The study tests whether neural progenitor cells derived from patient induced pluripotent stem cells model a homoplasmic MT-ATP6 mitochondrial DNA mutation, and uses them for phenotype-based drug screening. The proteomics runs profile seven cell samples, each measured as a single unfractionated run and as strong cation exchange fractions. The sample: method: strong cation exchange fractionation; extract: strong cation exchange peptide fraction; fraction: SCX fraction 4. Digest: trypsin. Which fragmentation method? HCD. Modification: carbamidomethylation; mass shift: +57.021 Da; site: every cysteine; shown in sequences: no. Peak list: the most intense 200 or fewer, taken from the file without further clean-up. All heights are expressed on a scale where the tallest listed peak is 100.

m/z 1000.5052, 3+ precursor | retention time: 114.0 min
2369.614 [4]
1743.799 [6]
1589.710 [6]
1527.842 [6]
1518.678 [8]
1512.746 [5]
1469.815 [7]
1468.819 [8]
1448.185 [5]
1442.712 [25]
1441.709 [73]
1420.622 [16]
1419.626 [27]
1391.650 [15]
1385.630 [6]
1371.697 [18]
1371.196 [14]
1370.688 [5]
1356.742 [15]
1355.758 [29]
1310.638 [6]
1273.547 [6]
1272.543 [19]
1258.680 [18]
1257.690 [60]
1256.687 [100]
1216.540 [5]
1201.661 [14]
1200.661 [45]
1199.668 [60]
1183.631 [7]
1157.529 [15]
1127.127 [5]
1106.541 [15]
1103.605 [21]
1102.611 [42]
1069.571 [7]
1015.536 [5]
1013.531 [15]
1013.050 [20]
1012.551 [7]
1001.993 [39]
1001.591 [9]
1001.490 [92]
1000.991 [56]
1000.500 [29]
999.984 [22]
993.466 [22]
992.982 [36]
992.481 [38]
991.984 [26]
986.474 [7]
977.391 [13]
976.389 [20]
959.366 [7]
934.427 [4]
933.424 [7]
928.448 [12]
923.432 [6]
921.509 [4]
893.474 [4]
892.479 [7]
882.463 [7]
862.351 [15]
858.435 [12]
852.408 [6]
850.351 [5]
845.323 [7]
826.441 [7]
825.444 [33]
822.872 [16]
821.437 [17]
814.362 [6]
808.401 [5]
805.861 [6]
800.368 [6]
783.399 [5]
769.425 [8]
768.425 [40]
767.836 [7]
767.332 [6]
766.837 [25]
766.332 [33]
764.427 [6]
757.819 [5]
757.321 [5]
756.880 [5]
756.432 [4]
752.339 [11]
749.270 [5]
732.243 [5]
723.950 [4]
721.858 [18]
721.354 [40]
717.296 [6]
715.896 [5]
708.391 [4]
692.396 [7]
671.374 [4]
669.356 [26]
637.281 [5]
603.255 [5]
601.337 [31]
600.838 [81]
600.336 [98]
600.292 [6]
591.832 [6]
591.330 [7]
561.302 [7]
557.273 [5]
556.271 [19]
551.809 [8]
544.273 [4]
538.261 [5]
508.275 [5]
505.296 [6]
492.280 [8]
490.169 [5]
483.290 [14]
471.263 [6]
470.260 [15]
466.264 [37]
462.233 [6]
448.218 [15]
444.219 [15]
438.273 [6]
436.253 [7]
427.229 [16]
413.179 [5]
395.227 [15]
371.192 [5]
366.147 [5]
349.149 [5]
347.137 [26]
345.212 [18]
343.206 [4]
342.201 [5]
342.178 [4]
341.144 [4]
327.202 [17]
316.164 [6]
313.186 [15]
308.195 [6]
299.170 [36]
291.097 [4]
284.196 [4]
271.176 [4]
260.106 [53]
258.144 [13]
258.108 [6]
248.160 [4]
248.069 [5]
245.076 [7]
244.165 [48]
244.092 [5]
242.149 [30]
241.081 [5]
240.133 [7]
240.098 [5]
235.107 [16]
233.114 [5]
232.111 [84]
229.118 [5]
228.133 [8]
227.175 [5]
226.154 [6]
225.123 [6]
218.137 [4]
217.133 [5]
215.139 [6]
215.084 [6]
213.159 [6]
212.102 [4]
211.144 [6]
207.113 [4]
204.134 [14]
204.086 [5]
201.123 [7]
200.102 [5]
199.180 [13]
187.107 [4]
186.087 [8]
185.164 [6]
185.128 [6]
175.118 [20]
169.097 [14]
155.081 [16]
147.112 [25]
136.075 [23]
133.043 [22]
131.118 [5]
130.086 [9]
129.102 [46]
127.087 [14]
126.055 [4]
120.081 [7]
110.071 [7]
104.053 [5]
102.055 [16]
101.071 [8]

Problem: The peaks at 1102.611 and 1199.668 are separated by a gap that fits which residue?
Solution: Observed difference: 97.057. Matching residue: proline (P). Residue mass: 97.053.

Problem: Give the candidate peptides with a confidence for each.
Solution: CVSCQNLNPSNKELVGPPLAETVFTPK (very high, 99%)

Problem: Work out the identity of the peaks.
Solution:
- imm(Q), 101.071
- imm(E), 102.055
- imm(F), 120.081
- internal-GP-CO, 127.087
- y1-H2O, 129.102
- y1-NH3, 130.086
- a1, 133.043
- y1, 147.112
- internal-GP, 155.081
- internal-VS-H2O, 169.097
- internal-LA, 185.128
- internal-LV-CO, 185.164
- internal-VS, 187.107
- internal-TV, 201.123
- internal-PL, 211.144
- internal-NP, 212.102
- internal-LV, 213.159
- y2-H2O, 226.154
- internal-NL, 228.133
- a2, 232.111
- a2 13C, 233.114
- internal-KE-H2O, 240.133
- y2, 244.165
- internal-SC, 248.069
- internal-KE, 258.144
- b2, 260.106
- internal-PPL, 308.195
- y3-H2O, 327.202
- internal-NLN, 342.178
- internal-ELV, 342.201
- y3, 345.212
- b3, 347.137
- internal-NPSN, 413.179
- internal-PSNK, 427.229
- internal-SCQN, 490.169
- y4, 492.280
- internal-PPLAE, 508.275
- y10²⁺, 551.809
- internal-PSNKE, 556.271
- internal-PSNKE 13C, 557.273
- y11-H2O²⁺, 591.330
- y11-H2O²⁺ 13C, 591.832
- y11²⁺, 600.336
- y11²⁺ 13C, 600.838
- y11²⁺ 13C2, 601.337
- internal-PSNKEL, 669.356
- y6, 692.396
- b6-NH3, 732.243
- b6, 749.270
- b13-H2O²⁺, 757.321
- b13-NH3²⁺, 757.819
- b13²⁺, 766.332
- b13²⁺ 13C, 766.837
- b13²⁺ 13C2, 767.332
- b13²⁺ 13C3, 767.836
- b14-NH3²⁺, 814.362
- y7, 821.437
- b14²⁺, 822.872
- b7-NH3, 845.323
- b7, 862.351
- y8, 892.479
- y8 13C, 893.474
- b8-NH3, 959.366
- b8, 976.389
- b8 13C, 977.391
- prec³⁺, 1000.500
- y19²⁺, 1012.551
- y20²⁺, 1069.571
- y10, 1102.611
- y10 13C, 1103.605
- y11, 1199.668
- y11 13C, 1200.661
- y11 13C2, 1201.661
- y12, 1256.687
- y12 13C, 1257.690
- y13, 1355.758
- y25²⁺, 1370.688
- y25²⁺ 13C, 1371.196
- y25²⁺ 13C2, 1371.697
- b15, 1743.799

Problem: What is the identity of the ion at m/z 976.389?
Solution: The peak at m/z 976.389 belongs to b8, i.e. the first 8 residues (CVSCQNLN), charge 1+.